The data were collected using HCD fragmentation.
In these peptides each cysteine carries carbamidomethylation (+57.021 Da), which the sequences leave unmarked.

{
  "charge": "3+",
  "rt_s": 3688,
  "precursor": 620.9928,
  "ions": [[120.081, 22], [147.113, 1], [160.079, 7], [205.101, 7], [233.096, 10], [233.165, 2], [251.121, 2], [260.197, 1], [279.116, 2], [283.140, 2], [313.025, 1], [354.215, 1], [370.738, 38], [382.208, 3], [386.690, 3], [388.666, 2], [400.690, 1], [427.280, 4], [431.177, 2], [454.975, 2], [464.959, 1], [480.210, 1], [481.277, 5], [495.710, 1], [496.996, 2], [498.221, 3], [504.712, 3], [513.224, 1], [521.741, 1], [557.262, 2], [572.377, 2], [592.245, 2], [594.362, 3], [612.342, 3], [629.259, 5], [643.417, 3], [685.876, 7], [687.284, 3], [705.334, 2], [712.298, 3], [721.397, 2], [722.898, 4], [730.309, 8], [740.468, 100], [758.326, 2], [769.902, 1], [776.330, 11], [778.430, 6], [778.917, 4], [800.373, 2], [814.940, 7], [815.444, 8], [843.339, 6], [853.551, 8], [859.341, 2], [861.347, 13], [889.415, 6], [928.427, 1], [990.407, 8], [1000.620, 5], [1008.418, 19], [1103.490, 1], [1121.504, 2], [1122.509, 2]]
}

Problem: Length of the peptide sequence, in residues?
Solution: A total of 17 residues.

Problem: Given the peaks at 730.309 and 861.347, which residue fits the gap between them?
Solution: The peaks are 131.038 apart, matching methionine (M) with residue mass 131.040.

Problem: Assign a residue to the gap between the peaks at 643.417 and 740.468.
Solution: The peaks are 97.051 apart, matching proline (P) with residue mass 97.053.

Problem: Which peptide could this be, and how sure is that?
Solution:
1. MTPSPSEMFIPANVVLK: confident

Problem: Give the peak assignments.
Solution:
imm. F	120.081
y1	147.113
a2	205.101
b2	233.096
internal MF-CO	251.121
y2	260.197
internal MF	279.116
internal PAN	283.140
y7^2+	370.738
internal PANV	382.208
y8^2+	427.280
internal PANVV	481.277
internal PSPSE	498.221
y5	572.377
internal PSEMF	592.245
internal PANVVL	594.362
internal PSPSEM	629.259
y6	643.417
internal PSEMFI	705.334
b7-H2O	712.298
y13^2+	722.898
b7	730.309
y7	740.468
y15^2+	814.940
y15^2+ isotope	815.444
b8-H2O	843.339
y8	853.551
b8	861.347
b9-H2O	990.407
y9	1000.620
b9	1008.418
b10-H2O	1103.490
b10	1121.504
b10 isotope	1122.509